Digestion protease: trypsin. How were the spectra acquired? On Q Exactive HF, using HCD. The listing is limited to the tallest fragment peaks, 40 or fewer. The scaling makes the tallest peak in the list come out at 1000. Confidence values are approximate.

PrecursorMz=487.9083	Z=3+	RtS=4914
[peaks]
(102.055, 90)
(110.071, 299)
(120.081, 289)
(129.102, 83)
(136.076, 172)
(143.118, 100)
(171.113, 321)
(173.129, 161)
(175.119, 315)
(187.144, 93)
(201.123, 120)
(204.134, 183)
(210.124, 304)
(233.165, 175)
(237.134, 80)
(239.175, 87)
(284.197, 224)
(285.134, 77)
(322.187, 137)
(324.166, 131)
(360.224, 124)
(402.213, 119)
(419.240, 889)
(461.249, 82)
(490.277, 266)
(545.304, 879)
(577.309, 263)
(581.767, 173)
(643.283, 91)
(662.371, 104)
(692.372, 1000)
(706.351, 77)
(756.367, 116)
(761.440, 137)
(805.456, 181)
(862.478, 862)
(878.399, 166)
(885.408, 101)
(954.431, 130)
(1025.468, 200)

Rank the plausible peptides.
LSVHFGDEGTPFR (99%)

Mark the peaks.
y1 +R 175.119, y2 +F 322.187, y3 +P 419.240, y3++ 210.124, y5 +GT 577.309, y6 +E 706.351, y8 +GD 878.399, y9 +F 1025.468, y10++ +H 581.767, b2 +LS 201.123, b7 756.367, b8 +E 885.408, y3-NH3 402.213, a2 173.129, internal-SVH 324.166, immonium E 102.055, immonium H 110.071, immonium F 120.081

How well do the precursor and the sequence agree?
Error -1.2 ppm vs. calculated m/z 487.9089.

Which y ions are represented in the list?
y1, y2, y3, y5, y6, y8, y9 and y10.